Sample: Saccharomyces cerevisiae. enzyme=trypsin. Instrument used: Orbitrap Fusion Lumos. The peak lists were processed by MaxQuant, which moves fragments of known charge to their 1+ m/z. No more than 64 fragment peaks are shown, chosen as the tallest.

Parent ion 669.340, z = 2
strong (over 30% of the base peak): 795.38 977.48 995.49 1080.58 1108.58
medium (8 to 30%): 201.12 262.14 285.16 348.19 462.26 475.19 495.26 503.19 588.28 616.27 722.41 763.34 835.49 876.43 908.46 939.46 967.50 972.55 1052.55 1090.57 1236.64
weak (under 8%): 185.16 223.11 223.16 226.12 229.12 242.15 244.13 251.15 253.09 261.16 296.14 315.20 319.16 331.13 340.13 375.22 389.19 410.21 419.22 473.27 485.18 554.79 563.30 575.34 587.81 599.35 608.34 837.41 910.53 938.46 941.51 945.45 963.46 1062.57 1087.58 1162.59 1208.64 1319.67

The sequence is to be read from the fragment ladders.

Precursor: m/z 669.340; charge: 2+; neutral mass: 1336.665 Da.

The y-ion series, read from the C-terminus, with a start of 19.018 (water plus a proton):
y2 262.14: +243.12 = a mass that would fit D + K, or R + S
y3 375.22: +113.08 = L/I
y4 462.26: +87.04 = S
y5 575.34: +113.08 = L/I
y6 722.41: +147.07 = F
y7 835.49: +113.08 = L/I
y8 972.55: +137.06 = H
y9 1087.58: +115.03 = D
Difference between MH+ and the last y ion: 250.09 = a mass that would fit C + F, or S + Y

Reading from the N-terminal end, the b series starts at a proton (1.007):
b? 503.19: +502.18 = a gap (residues unknown)
b? 616.27: +113.08 = L/I
b? 763.34: +147.07 = F
b? 876.43: +113.09 = L/I
b? 963.46: +87.03 = S
The gap from the last b ion to the whole peptide (MH+, less water) is 356.20, which corresponds to a gap (residues unknown)

Combined: [250.09 Da]DHLFLSL[243.12 Da]. These steps give only the mass of each gap. L is written for L/I.

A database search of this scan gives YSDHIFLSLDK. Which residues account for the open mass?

The gap of 250.09 is YS, calculated 250.095.
The gap of 243.12 is DK, calculated 243.122.
Peptide mass: 1336.666 Da (calculated).

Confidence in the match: very strong, 99%
Labelled peaks: a2 = 223.11; y2-18 = 244.13; y2 = 262.14; internal SDH = 340.13; y3 = 375.22; y4 = 462.26; a4 = 475.19; b4-18 = 485.18; b4 = 503.19; y5 = 575.34; y10(2+) = 587.81; a5 = 588.28; b5 = 616.27; y6 = 722.41; b6 = 763.34; y7 = 835.49; b7 = 876.43; b8-18 = 945.45; b8 = 963.46; y8 = 972.55; y9 = 1087.58